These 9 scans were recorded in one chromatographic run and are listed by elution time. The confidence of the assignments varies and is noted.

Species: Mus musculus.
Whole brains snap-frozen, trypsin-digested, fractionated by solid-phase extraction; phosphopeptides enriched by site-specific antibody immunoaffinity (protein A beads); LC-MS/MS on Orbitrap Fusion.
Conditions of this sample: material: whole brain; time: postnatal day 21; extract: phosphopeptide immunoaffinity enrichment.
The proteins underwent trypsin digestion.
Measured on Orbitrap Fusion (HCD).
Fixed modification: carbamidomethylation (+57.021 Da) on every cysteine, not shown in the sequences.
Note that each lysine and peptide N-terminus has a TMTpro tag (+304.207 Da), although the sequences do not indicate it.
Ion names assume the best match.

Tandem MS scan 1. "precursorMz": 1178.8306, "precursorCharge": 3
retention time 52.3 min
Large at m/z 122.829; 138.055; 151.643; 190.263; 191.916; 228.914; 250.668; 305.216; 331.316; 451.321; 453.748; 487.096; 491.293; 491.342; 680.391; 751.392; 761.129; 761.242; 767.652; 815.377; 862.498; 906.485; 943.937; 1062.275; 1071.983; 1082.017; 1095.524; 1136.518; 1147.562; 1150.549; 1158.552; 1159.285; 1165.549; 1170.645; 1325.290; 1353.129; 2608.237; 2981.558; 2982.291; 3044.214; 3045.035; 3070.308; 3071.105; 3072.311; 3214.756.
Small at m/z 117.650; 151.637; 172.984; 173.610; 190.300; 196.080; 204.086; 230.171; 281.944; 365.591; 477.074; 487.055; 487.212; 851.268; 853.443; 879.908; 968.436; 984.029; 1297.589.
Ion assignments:
ion	m/z
y1	451.321
y4	680.391
y6	906.485
y6^2	453.748
y8	1150.549
b6	751.392
b9	1095.524
b11	1297.589
cleaved tag	305.216
Possible peptides:
#1 GSSSGATQDSDSS(+79.97)ATCSADEVDEPEGGDK (doubtful, 25%)
#2 GSSSGATQDSDS(+79.97)SATCSADEVDEPEGGDK (doubtful, 25%)
#3 GSSSGATQDSDSSATCS(+79.97)ADEVDEPEGGDK (doubtful, 20%)
#4 GSSSGATQDSDSSAT(+79.97)CSADEVDEPEGGDK (doubtful, 10%)
Protein match: Nuclear receptor corepressor 2 (Ncor2, Q9WU42)

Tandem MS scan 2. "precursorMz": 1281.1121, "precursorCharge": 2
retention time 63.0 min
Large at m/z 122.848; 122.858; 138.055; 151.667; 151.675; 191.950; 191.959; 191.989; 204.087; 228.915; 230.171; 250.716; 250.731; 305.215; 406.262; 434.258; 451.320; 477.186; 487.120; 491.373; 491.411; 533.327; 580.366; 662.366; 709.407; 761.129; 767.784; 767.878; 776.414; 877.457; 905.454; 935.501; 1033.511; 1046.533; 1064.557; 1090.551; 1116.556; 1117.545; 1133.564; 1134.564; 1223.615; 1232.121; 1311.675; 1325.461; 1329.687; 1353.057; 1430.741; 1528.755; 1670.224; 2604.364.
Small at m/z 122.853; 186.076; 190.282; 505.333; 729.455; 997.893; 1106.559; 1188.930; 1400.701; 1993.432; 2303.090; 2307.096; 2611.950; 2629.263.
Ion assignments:
ion	m/z
y1	451.320
y2	580.366
y3	709.407
y5	935.501
y6	1064.557
b1	434.258
b2	533.327
b3	662.366
b4	776.414
b5	905.454
b6	1033.511
b7	1134.564
y6-18	1046.533
y7-98	1133.564
y9-98	1329.687
y10-98	1430.741
b7-18	1116.556
b7-17	1117.545
b11-98	1528.755
a1	406.262
a2	505.333
a5	877.457
parent-98^2	1232.121
cleaved tag	305.215
Possible peptides:
#1 EVENEQTPVS(+79.97)EPEEEK (confident, 99%)
Monoisotopic mass: 2560.2079 Da; Bonds covered: 12 of 15; Protein match: Band 4.1-like protein 2 (Epb41l2, O70318)

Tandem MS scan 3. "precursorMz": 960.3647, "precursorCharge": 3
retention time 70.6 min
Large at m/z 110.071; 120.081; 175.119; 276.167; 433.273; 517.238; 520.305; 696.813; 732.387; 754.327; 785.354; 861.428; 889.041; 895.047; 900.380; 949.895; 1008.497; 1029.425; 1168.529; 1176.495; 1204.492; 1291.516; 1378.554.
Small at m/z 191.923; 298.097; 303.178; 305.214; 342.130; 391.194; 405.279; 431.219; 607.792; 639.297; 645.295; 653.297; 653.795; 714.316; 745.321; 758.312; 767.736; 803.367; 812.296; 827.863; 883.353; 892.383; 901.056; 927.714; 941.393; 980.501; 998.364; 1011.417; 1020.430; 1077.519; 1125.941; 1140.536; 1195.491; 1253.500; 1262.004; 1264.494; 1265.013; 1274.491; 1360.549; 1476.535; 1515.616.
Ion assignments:
ion	m/z
y1	175.119
y2	276.167
y3	391.194
b1	433.273
b2	520.305
b4	732.387
b5	861.428
b6	1008.497
b7	1168.529
b8^2	653.297
b9^2	696.813
b10^2	754.327
b11^2	827.863
b12^2	892.383
b13^2	949.895
y5-98	517.238
y6-98	645.295
y7-98	812.296
y9-98	998.364
y13-98	1476.535
b10-18^2	745.321
a1	405.279
a6	980.501
a7	1140.536
parent-98^3	927.714
internal CH	298.097
internal PDE	342.130
imm. H	110.071
imm. F	120.081
cleaved tag	305.214
b8^2 13C	653.795
Possible peptides:
#1 QSPDEFCHSDFEDAS(+79.97)QGS(+79.97)DTR (confident, 99%)
Monoisotopic mass: 2878.0751 Da; Bonds covered: 15 of 20; Protein match: BTB/POZ domain-containing protein KCTD16 (Kctd16, Q5DTY9)

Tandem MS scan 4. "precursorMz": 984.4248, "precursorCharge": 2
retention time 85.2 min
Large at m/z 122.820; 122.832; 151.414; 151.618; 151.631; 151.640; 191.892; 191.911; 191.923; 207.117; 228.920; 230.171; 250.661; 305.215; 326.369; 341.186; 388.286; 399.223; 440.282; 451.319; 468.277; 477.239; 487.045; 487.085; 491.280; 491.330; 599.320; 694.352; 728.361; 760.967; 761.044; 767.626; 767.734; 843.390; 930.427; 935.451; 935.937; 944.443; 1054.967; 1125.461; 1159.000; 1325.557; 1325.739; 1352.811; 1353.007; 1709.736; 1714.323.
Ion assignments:
ion	m/z
y1	451.319
y2	694.352
y5	1125.461
b1	468.277
b2	599.320
b3	728.361
b4	843.390
b5	930.427
a1	440.282
cleaved tag	305.215
Possible peptides:
#1 YMEDSTY(+79.97)Y(+79.97)K (leaning, 70%)
#2 YMEDST(+79.97)YY(+79.97)K (doubtful, 25%)
Protein match: Focal adhesion kinase 1 (Ptk2, P34152)

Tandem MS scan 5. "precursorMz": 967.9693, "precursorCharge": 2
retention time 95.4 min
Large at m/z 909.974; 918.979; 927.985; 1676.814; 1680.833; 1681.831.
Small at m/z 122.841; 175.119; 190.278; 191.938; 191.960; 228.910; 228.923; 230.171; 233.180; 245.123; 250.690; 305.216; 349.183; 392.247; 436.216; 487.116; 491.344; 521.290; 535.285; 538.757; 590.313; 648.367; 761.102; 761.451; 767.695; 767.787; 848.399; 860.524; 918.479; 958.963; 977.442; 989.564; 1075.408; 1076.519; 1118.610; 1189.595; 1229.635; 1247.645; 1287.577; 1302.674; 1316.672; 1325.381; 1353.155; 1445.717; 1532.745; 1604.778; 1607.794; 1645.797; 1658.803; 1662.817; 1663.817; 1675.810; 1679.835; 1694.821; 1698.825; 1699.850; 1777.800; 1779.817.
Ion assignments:
ion	m/z
y1	175.119
y3	349.183
y4	436.216
y5	535.285
y6	648.367
y7	761.451
y8	860.524
y9	989.564
y10	1118.610
y11	1247.645
b1	392.247
b2	521.290
b6	1075.408
b8	1287.577
y2-17	245.123
y11-18	1229.635
y12-98	1316.672
y13-98	1445.717
b3-98	590.313
b5-98	848.399
b6-98	977.442
b7-98	1076.519
b8-98	1189.595
b9-98	1302.674
b13-98	1662.817
parent-98^2	918.979
parent-18^2	958.963
cleaved tag	305.216
b13-98 13C	1663.817
Possible peptides:
#1 SES(+79.97)EEEVLLVSSSR (confident, 99%)
Monoisotopic mass: 1933.9206 Da; Bonds covered: 12 of 13; Protein match: Diphosphoinositol polyphosphate phosphohydrolase 1 (Nudt3, Q9JI46)

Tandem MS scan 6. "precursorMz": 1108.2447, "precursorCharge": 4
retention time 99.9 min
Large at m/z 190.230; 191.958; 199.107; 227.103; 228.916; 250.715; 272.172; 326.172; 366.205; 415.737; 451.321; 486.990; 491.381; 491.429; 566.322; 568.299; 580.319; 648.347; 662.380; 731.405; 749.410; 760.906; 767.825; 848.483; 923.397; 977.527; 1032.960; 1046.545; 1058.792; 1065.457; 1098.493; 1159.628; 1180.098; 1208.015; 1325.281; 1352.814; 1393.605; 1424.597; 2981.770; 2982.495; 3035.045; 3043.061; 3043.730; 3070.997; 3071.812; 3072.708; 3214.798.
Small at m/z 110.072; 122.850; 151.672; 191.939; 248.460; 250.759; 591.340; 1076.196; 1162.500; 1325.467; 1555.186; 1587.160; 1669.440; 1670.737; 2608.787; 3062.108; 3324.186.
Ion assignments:
ion	m/z
y2	272.172
y5	648.347
y9	1162.500
y16^2	923.397
y25^2	1424.597
y28^2	1587.160
b3	591.340
b4	662.380
b5	749.410
b6	848.483
b7	977.527
y9-64	1098.493
y28-64^2	1555.186
b5-18	731.405
b8-98	1046.545
b9-98	1159.628
internal PEV	326.172
internal PEVLE	568.299
imm. H	110.072
Possible peptides:
#1 AQSASVES(+79.97)IPEVLEECTSPADHSDSASVHDM(+15.99)DYVNPR (fairly confident, 90%)
Monoisotopic mass: 4428.9324 Da; Bonds covered: 11 of 36; Protein match: Golgi-specific brefeldin A-resistance guanine nucleotide exchange factor 1 (Gbf1, Q6DFZ1)

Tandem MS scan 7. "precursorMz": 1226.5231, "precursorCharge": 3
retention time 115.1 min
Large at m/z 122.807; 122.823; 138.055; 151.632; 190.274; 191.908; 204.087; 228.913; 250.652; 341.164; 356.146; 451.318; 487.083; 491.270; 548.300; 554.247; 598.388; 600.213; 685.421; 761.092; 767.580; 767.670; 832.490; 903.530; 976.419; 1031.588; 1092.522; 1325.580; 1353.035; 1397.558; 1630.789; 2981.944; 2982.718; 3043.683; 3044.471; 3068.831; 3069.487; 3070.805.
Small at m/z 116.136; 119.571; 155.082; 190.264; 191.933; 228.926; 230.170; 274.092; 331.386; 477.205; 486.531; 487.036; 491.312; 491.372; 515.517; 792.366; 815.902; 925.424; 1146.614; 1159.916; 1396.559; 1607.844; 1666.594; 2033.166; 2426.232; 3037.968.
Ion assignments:
ion	m/z
y1	451.318
y2	598.388
y3	685.421
y4	832.490
y5	903.530
y7	1031.588
y8	1146.614
y12	1630.789
y12^2	815.902
y17^2	1092.522
b2	548.300
b4	792.366
b6-98	976.419
b10-98	1396.559
internal EEP	356.146
internal PPTEE	554.247
internal PEEED	600.213
b10-98 13C	1397.558
Possible peptides:
#1 QDEDS(+79.97)DSEM(+15.99)GPPTEEPEEEDGAAFSFK (leaning, 75%)
#2 QDEDSDS(+79.97)EM(+15.99)GPPTEEPEEEDGAAFSFK (doubtful, 15%)
Protein match: Matrix-remodeling-associated protein 7 (Mxra7, Q9CZH7)

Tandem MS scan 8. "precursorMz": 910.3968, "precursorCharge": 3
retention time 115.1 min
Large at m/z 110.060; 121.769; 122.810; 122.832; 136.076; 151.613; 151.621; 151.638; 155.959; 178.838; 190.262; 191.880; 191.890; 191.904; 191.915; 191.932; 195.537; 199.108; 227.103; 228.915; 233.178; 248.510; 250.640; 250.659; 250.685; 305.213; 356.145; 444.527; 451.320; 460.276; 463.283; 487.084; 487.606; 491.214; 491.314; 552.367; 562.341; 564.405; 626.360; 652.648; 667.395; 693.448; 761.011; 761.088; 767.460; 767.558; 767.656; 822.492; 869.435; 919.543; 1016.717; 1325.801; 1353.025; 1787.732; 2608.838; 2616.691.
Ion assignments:
ion	m/z
y1	451.320
y2	564.405
y3	693.448
y4	822.492
y5	919.543
y5^2	460.276
b2	463.283
b5	869.435
internal PEE	356.145
imm. Y	136.076
cleaved tag	305.213
Possible peptides:
#1 SAYQDY(+79.97)DS(+79.97)DSDVPEELK (doubtful, 35%)
#2 SAYQDY(+79.97)DSDS(+79.97)DVPEELK (doubtful, 25%)
#3 SAYQDYDS(+79.97)DS(+79.97)DVPEELK (doubtful, 25%)
Protein match: Syndetin (Vps50, Q8CI71)

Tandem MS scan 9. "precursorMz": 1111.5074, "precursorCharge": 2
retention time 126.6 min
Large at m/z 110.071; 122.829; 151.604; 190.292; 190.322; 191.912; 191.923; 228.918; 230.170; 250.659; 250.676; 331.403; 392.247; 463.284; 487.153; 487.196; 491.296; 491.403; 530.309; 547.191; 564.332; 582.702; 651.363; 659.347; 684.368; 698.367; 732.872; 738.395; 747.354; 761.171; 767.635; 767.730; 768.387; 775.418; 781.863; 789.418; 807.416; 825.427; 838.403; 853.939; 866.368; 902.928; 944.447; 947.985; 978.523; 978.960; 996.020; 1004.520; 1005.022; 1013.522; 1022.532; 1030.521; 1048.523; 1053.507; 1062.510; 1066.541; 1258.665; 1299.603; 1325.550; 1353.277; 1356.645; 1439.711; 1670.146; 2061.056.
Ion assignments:
ion	m/z
y7	866.368
b1	392.247
b2	463.284
b3	564.332
b4	651.363
b5	738.395
b6	825.427
b11	1356.645
b12^2	747.354
y7-98	768.387
y9-98	978.523
y12-98	1299.603
b6-18	807.416
b9-98	1048.523
b11-98	1258.665
b12-98^2	698.367
b13-98^2	781.863
b14-98^2	838.403
b15-98^2	902.928
parent-98^2	1062.510
internal HS(+79.97)LE	547.191
imm. H	110.071
Possible peptides:
#1 SATSSSPGS(+79.97)PLHS(+79.97)LETSL (tentative, 60%)
#2 SATSSSPGS(+79.97)PIHS(+79.97)LETSL (doubtful, 35%)